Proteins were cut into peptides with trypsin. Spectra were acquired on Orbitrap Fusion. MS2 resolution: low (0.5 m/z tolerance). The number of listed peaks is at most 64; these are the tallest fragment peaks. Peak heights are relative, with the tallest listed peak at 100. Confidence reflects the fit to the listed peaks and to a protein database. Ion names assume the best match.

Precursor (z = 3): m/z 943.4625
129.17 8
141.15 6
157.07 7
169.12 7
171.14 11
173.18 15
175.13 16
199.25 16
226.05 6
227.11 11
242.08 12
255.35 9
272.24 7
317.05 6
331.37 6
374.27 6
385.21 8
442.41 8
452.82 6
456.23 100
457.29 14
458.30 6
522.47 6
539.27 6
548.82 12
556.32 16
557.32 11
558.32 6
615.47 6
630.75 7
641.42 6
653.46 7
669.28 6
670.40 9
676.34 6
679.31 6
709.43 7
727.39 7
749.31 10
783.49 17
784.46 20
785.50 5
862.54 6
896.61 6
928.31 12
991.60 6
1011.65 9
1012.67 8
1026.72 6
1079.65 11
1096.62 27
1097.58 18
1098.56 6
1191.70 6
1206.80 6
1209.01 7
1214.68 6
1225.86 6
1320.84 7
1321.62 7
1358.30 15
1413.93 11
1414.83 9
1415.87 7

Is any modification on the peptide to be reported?
No modification to report.

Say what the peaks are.
y1-H2O = 157.07; b2 = 171.14; y1 = 175.13; b3 = 242.08; y2 = 272.24; b5 = 442.41; y4 = 456.23; y4 13C = 457.29; y11(2+) = 548.82; y6 = 670.40; y7-H2O = 709.43; y7 = 727.39; b8 = 749.31; b9 = 862.54; y9 = 928.31; b10 = 991.60; y11-NH3 or b22(2+) = 1079.65; y11 = 1096.62; y11 13C = 1097.58; b12 = 1191.70

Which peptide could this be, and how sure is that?
VAAISVAHLEEAEEGPEPASNGVDPSPR (prob. 99%)

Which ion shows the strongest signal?
The peak at m/z 456.23 belongs to y4, i.e. the last 4 residues (PSPR), charge 1+.

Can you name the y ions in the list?
y1, y2, y4, y6, y7, y9 and y11.

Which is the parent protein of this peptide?
calcium/calmodulin-dependent protein kinase (Camkk1, A0A8I5YBZ4), residues 20 to 47.

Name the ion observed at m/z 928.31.
The signal at m/z 928.31 is annotated y9: the last 9 residues (SNGVDPSPR), charge 1+.